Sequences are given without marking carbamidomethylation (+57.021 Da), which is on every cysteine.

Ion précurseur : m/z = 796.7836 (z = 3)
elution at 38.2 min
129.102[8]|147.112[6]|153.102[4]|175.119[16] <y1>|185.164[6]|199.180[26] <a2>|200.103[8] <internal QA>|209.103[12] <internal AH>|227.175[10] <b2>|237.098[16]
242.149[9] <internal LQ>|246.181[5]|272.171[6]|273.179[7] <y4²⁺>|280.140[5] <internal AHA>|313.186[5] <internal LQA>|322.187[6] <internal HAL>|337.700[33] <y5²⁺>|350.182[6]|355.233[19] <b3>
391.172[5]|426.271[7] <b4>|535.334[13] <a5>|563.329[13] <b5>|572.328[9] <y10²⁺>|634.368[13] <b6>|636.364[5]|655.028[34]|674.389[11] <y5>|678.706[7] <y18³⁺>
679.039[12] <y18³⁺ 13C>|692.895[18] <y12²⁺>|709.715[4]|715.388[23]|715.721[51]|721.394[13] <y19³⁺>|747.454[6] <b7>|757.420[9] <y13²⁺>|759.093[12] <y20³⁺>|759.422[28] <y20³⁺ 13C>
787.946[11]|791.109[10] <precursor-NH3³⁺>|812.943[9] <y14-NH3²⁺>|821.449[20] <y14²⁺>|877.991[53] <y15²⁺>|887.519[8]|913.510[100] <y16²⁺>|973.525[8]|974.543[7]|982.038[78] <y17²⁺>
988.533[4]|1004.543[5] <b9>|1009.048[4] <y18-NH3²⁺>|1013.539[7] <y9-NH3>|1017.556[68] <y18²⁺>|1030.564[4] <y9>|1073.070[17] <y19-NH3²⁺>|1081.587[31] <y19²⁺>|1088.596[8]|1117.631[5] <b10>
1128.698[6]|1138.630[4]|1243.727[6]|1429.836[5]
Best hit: LLQAHALQELQLGALDETIRR (99%)
Mods: none
Molecular formula: C104H178N32O32
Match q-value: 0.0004
Precursor neutral mass: 2387.329 Da
Residues the ladder does not order: G13-D16, T18-R20

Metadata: The enzyme used for digestion was trypsin. Acquisition instrument: Orbitrap Fusion.